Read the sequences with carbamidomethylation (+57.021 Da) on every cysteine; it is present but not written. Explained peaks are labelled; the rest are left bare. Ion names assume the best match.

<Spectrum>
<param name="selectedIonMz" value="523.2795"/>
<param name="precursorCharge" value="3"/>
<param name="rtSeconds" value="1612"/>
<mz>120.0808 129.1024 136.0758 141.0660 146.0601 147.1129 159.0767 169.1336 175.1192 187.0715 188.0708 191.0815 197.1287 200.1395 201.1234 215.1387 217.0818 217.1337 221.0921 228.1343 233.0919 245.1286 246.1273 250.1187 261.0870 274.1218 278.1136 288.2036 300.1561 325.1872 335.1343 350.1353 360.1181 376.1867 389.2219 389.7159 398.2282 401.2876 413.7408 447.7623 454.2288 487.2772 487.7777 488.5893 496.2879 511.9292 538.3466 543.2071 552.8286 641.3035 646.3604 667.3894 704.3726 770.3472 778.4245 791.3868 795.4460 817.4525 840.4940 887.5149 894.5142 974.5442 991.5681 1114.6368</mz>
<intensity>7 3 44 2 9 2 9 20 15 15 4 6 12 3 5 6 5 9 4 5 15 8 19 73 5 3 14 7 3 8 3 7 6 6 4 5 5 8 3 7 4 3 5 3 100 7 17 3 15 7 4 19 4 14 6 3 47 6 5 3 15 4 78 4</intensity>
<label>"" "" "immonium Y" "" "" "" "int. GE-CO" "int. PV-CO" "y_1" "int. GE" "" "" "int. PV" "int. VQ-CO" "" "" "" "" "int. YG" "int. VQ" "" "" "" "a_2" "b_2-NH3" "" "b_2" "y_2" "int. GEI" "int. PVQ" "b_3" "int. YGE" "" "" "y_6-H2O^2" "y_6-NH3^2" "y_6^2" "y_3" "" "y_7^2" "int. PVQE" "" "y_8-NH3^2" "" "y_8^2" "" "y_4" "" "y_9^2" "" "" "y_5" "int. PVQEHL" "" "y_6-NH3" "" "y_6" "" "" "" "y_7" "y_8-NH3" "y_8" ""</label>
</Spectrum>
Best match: NYGEIPVQEHLLR - high
Elemental formula: C70H110N20O21 | Precursor mass error: +0.8 ppm | Matched intensity: 77% | Protein: Cytospin-A (SPECC1L, Q69YQ0) | Precursor neutral mass: 1566.817 Da | Order not fixed by the main ion series: N1-Y2

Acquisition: Organism of origin: Homo sapiens. How were the ions fragmented? By HCD.